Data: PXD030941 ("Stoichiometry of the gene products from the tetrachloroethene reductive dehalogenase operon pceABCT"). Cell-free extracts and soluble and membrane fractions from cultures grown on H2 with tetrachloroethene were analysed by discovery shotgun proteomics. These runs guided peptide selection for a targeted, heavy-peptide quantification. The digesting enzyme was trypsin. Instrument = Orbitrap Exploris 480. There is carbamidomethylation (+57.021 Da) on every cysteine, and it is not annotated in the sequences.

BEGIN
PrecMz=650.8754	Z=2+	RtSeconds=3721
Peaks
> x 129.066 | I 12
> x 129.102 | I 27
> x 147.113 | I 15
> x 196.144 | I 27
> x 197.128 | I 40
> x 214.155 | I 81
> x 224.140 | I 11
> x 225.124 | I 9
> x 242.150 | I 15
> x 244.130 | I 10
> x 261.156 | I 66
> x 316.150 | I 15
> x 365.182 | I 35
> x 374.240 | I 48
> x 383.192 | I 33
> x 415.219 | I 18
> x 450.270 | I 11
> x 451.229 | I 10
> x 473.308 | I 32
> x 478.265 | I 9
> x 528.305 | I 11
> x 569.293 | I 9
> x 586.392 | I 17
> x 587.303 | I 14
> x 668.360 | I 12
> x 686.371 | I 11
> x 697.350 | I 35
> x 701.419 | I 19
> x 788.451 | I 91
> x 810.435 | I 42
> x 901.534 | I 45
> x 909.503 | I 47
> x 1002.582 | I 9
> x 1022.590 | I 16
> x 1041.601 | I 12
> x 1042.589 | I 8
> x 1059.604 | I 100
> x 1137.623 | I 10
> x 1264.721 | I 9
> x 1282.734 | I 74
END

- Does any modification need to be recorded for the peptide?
  No, none to report.

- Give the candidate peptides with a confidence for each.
  1. QIGTLSDIVLNK (confidence 0.99)

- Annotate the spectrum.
  129.10 [y1-H2O]; 147.11 [y1]; 214.16 [a2]; 224.14 [b2-H2O]; 225.12 [b2-NH3]; 242.15 [b2]; 244.13 [y2-NH3]; 261.16 [y2]; 316.15 [internal LSD]; 374.24 [y3]; 383.19 [b4-NH3]; 415.22 [internal SDIV]; 473.31 [y4]; 586.39 [y5]; 697.35 [b7-H2O]; 701.42 [y6]; 788.45 [y7]; 810.44 [b8-H2O]; 901.53 [y8]; 909.50 [b9-H2O]; 1002.58 [y9]; 1022.59 [b10-H2O]; 1041.60 [y10-H2O]; 1059.60 [y10]; 1137.62 [b11-NH3]

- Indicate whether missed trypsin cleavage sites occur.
  It has none.

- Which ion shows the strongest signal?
  mz=1059.604; ion=y10; description=the last 10 residues (GTLSDIVLNK), charge 1+

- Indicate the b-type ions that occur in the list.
  b2.

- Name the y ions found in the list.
  y1, y2, y3, y4, y5, y6, y7, y8, y9 and y10.